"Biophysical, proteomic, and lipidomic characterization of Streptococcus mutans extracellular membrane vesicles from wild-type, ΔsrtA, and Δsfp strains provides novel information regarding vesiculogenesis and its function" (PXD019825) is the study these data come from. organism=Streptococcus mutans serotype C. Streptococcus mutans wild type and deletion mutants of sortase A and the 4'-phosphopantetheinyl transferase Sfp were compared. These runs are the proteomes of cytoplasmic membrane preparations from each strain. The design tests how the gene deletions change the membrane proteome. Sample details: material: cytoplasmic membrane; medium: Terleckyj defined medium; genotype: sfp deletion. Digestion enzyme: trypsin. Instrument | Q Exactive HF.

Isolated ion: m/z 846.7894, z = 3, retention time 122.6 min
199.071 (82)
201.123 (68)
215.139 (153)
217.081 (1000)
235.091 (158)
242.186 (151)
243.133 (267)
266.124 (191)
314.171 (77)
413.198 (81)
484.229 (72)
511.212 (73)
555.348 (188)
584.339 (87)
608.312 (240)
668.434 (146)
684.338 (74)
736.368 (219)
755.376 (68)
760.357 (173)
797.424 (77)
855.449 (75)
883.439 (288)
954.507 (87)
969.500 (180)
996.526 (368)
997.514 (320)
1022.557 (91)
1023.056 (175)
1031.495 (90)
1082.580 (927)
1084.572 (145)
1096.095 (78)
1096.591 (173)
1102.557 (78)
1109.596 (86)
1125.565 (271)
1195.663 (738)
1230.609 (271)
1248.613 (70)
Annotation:
y_2 +ES	235.09
y_6	760.36
y_10	1102.56
y_12 +GA	1230.61
b_2 +IK	242.19
b_5 +IAE	555.35
b_6 +L	668.43
b_11	1082.58
b_12 +I	1195.66
b_21++	1022.56
b_22++ +F	1096.10
y_2-H2O	217.08
internal SL	201.12
internal EL-CO	215.14
internal EL	243.13
internal HQ	266.12
internal IAE	314.17
internal AHQF	484.23
b_21++ isotope	1023.06
b_22++ isotope	1096.59
Hits:
* IKIAELGNDAGIIGAASLAHQFLES (almost certain)
Monoisotopic mass: 2537.3490 Da
Precursor mass error: -1.0 ppm
Share of listed intensity explained: 63%
Protein: Glucokinase (IGS65_005220, A0AAX1JZK8)
Residues: 299-323
Precursor neutral mass: 2537.346 Da
Order taken from the database: I1-K2, I3-E5, G7-G11, G14-A15, A16-A19, H20-Q21, E24-S25